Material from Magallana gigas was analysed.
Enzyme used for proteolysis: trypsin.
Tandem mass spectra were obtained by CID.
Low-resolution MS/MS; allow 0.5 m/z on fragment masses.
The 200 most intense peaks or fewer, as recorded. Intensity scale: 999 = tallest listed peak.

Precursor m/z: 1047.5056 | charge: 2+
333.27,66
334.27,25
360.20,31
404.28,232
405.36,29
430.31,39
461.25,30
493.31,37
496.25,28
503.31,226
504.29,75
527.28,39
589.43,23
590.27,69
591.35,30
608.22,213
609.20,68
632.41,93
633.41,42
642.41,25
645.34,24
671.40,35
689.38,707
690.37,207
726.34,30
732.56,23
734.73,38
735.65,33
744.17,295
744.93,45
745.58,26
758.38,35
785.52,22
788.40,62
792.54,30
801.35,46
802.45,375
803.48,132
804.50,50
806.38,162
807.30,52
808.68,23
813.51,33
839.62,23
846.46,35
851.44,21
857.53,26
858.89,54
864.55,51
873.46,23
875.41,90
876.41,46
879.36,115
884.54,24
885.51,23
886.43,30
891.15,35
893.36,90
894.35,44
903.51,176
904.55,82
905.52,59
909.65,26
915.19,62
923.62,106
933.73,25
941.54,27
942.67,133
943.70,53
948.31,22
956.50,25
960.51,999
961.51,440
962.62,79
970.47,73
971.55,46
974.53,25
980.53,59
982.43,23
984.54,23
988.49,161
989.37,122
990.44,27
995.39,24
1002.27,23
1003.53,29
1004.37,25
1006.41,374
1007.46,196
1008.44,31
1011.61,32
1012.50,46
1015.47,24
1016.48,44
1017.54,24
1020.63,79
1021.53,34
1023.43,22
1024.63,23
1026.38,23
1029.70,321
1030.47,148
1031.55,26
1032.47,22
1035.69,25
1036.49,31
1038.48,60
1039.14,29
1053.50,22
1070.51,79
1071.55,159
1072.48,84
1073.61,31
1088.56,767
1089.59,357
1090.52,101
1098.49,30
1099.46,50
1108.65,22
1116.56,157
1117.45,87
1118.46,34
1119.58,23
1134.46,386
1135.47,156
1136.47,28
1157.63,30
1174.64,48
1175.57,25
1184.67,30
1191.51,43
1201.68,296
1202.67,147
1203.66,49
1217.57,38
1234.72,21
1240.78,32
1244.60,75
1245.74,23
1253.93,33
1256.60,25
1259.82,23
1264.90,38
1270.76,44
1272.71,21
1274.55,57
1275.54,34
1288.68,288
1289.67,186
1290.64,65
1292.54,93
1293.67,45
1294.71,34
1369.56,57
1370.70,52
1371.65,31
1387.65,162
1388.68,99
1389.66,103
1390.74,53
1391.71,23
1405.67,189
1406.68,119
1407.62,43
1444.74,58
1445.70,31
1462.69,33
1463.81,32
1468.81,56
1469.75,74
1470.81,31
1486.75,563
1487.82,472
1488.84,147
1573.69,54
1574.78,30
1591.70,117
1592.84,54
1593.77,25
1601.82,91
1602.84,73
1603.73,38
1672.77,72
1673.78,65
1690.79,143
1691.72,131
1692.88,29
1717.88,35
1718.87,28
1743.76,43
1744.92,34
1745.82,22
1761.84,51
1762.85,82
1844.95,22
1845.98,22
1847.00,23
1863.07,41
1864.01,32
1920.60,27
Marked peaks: [(333.27, "y3"), (360.20, "b3-H2O"), (404.28, "y4"), (405.36, "y4 isotope"), (503.31, "y5"), (504.29, "y5 isotope"), (590.27, "b5-H2O"), (591.35, "b5-H2O isotope"), (608.22, "b5"), (609.20, "b5 isotope"), (632.41, "y6"), (633.41, "y6 isotope"), (671.40, "y7-H2O"), (689.38, "y7"), (690.37, "y7 isotope"), (744.17, "y15++"), (788.40, "b7-H2O"), (802.45, "y8"), (803.48, "y8 isotope"), (806.38, "b7"), (807.30, "b7 isotope"), (875.41, "b8-H2O"), (876.41, "b8-H2O isotope"), (886.43, "y9-NH3"), (893.36, "b8"), (894.35, "b8 isotope"), (903.51, "y9"), (904.55, "y9 isotope"), (923.62, "y18++"), (960.51, "y10"), (961.51, "y10 isotope"), (988.49, "b9-H2O"), (989.37, "b9-H2O isotope"), (1006.41, "b9"), (1007.46, "b9 isotope"), (1071.55, "y11-NH3"), (1072.48, "y11-NH3 isotope"), (1088.56, "y11"), (1089.59, "y11 isotope"), (1116.56, "b10-H2O"), (1134.46, "b10"), (1135.47, "b10 isotope"), (1184.67, "y12-NH3"), (1191.51, "b11"), (1201.68, "y12"), (1202.67, "y12 isotope"), (1274.55, "b12-H2O"), (1288.68, "y13"), (1289.67, "y13 isotope"), (1292.54, "b12"), (1293.67, "b12 isotope"), (1387.65, "b13-H2O"), (1389.66, "y14"), (1390.74, "y14 isotope"), (1405.67, "b13"), (1406.68, "b13 isotope"), (1444.74, "b14-H2O"), (1462.69, "b14"), (1463.81, "b14 isotope"), (1468.81, "y15-H2O"), (1469.75, "y15-NH3"), (1470.81, "y15-NH3 isotope"), (1486.75, "y15"), (1487.82, "y15 isotope"), (1573.69, "b15-H2O"), (1591.70, "b15"), (1592.84, "b15 isotope"), (1601.82, "y16"), (1602.84, "y16 isotope"), (1672.77, "b16-H2O"), (1690.79, "b16"), (1691.72, "b16 isotope"), (1761.84, "b17"), (1844.95, "b18-H2O")]
Putative IDs:
1. FTEDDPTSLQGTLGEVATGR (confident)
Mass error: +2.6 ppm | Explained intensity: 70% | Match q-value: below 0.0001 | Neutral mass: 2092.997 Da